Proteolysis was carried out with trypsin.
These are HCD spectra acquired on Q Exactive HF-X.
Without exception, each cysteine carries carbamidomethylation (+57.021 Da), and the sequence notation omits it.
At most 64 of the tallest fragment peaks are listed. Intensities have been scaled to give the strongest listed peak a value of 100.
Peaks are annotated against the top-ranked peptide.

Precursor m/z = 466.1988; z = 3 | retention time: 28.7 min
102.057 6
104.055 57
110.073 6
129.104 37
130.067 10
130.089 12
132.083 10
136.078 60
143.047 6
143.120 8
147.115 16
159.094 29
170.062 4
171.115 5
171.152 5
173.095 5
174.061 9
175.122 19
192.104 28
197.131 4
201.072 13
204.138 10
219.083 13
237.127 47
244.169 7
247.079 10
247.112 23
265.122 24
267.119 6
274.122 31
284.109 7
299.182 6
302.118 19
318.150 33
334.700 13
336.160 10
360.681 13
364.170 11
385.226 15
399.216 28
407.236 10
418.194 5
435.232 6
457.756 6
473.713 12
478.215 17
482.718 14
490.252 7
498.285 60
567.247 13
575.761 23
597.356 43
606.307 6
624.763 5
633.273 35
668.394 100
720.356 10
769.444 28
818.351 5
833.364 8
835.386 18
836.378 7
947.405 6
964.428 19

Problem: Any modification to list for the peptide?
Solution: No, none to report.

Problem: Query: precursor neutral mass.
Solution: Mass (neutral) 1395.575 Da, computed as (m/z − 1.00728) × 3.

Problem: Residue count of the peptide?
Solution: Peptide length = 11 residues.

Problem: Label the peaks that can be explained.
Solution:
147.115: y1+
204.138: y2+
364.170: y3+
478.215: y4+
606.307: y5+
720.356: y6+
360.681: y6++
835.386: y7+
418.194: y7++
964.428: y8+
482.718: y8++
575.761: y9++
633.273: y10++
247.079: b2+
129.104: y1-H2O+
130.089: y1-NH3+
818.351: y7-NH3+
947.405: y8-NH3+
473.713: y8-H2O++
567.247: y9-NH3++
624.763: y10-NH3++
219.083: a2+
102.057: E immonium
104.055: M immonium
159.094: W immonium

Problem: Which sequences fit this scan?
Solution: MDWEDNKNCGK
Confidence: secure, 99%